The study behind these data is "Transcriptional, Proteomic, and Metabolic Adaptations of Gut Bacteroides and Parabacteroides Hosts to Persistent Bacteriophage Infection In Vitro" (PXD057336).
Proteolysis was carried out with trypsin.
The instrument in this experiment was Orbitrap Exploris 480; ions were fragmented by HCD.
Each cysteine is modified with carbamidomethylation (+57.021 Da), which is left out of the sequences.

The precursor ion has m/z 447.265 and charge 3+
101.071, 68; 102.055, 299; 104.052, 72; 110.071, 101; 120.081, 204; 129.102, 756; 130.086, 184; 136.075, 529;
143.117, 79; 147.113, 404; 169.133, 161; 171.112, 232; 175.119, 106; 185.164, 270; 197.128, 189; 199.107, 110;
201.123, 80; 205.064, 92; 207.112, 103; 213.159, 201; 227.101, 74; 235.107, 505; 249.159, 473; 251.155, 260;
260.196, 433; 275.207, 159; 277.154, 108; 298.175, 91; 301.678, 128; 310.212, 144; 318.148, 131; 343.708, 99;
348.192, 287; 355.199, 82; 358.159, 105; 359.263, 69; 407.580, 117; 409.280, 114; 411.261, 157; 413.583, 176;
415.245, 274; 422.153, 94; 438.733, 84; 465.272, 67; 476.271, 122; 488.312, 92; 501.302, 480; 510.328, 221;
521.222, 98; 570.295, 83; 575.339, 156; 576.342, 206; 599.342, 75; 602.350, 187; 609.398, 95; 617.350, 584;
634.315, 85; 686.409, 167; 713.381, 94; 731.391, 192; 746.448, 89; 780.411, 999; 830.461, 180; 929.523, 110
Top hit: TPVLVVETPEKK
Estimated confidence: firm
Modified residues: none
Molecular formula: C61H106N14O19
Intensity explained: 38%
Cleavages seen: 10 of 11
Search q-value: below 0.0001
Residues the ladder does not order: P9-E10
Fragment assignments:
mz,ion
102.06,E immonium
129.10,y1-H2O
130.09,y1-NH3
147.11,y1
171.11,a2
199.11,b2
251.16,y4^2
275.21,y2
298.18,b3
301.68,y5^2
310.21,PVL internal
355.20,PEK internal
409.28,PVLV internal
411.26,b4
413.58,y11^3
465.27,y8^2
501.30,y4
510.33,b5
602.35,y5
609.40,b6
713.38,y6-H2O
731.39,y6
830.46,y7
929.52,y8